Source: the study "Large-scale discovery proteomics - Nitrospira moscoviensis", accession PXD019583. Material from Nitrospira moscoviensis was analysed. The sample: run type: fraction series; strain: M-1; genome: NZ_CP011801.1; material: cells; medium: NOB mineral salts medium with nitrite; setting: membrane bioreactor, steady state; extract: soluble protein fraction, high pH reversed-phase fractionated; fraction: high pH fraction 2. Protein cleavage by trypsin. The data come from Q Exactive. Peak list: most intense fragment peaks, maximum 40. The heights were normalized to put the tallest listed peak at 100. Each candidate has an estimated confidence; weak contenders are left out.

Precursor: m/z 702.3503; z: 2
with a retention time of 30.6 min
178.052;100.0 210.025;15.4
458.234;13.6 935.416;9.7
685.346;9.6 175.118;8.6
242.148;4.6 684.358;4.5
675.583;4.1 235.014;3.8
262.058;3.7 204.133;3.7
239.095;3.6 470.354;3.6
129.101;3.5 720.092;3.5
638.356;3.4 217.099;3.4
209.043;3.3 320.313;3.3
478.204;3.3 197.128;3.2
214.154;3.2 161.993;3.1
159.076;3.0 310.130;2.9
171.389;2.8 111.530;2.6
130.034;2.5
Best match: QLNLPHQDPADR
Assignment confidence: strong
Other candidates: n/a
Chemical formula: C59H94N20O20 | Error: -6.6 ppm | Cleavages seen: 4 of 11 | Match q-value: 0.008 | Protein: PIN domain-containing protein (NITMOv2_4423, A0A0K2GIK8) | Location: 88-99 | Observed mass: 1402.686 Da
Identified fragments: 175.118 [y1] | 458.234 [y4] | 935.416 [y8] | 242.148 [b2] | 214.154 [a2]